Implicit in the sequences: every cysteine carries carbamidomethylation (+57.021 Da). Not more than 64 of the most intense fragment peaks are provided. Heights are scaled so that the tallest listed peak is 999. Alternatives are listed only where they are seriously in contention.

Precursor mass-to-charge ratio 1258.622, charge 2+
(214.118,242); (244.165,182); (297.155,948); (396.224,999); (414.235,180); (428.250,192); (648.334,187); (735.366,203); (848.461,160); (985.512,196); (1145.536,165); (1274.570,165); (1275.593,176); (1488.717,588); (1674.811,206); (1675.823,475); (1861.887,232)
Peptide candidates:
1. NVTVIEGESVTLECHISGYPSPK	99%
Mods: only the fixed ones
Elemental formula: C109H174N28O38S
Matched intensity: 78%
Backbone bonds with an ion: 10 of 22
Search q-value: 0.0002
Protein match: Titin (Ttn, A2ASS6)
Order taken from the database: N1-V2, T3-V4, I5-E8, S9-V10, T11-E13, H15-I16, G18-Y19, P20-S21, P22-K23
Identified fragments: 214.12 -> b2, 244.17 -> y2, 297.16 -> b3-H2O, 396.22 -> b4-H2O, 414.24 -> b4, 428.25 -> y4, 648.33 -> y6, 735.37 -> y7, 985.51 -> y9, 1145.54 -> y10, 1488.72 -> y13, 1674.81 -> y15

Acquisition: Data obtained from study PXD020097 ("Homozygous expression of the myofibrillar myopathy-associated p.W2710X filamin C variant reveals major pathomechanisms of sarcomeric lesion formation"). The sample originates from Mus musculus. The study examines homozygous knock-in mice carrying the myofibrillar myopathy-associated filamin C p.W2711X truncation to uncover mechanisms of sarcomeric lesion formation. Type I and type II fibers were laser-microdissected from soleus muscle of homozygous and wild-type mice and compared by label-free spectral-counting proteomics. Recorded for this sample: material: soleus muscle fiber sarcoplasm, laser-microdissected; extract: tryptic digest. The sample was digested using trypsin. The instrument in this experiment was Q Exactive.